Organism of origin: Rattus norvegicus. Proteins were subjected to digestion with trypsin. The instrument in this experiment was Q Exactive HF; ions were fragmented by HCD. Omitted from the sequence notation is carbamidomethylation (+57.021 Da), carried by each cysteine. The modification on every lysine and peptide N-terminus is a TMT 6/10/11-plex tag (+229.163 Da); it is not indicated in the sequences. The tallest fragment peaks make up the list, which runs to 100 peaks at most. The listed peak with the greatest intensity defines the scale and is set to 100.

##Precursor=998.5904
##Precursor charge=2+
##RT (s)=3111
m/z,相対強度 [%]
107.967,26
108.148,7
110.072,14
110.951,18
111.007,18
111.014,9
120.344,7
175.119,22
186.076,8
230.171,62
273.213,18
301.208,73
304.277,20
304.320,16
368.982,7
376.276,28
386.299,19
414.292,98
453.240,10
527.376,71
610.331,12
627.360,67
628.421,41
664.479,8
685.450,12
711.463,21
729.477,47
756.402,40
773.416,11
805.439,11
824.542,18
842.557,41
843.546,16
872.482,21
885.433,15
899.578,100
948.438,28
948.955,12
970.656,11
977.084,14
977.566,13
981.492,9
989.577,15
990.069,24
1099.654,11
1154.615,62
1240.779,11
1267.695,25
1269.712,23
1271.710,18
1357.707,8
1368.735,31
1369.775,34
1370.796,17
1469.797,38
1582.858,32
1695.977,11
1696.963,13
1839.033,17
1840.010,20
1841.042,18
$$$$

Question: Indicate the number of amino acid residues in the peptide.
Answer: 17 residues.

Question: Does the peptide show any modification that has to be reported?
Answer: No, there is none to report.

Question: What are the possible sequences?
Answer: AILTTIGVLEEPLGNAR (secure)

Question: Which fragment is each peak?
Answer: 175.12: y1+; 230.17: intact tag; 273.21: a1+; 301.21: b1+; 386.30: a2+; 414.29: b2+; 527.38: b3+; 610.33: y6-NH3+; 627.36: y6+; 628.42: b4+; 711.46: b5-H2O+; 729.48: b5+; 756.40: y7+; 824.54: b6-H2O+; 842.56: b6+; 885.43: y8+; 899.58: b7+; 981.49: y9-NH3+; 989.58: p-H2O++; 990.07: p-NH3++; 1154.62: y11+; 1240.78: b10+; 1267.70: y12+; 1368.74: y13+; 1469.80: y14+; 1582.86: y15+; 1695.98: y16+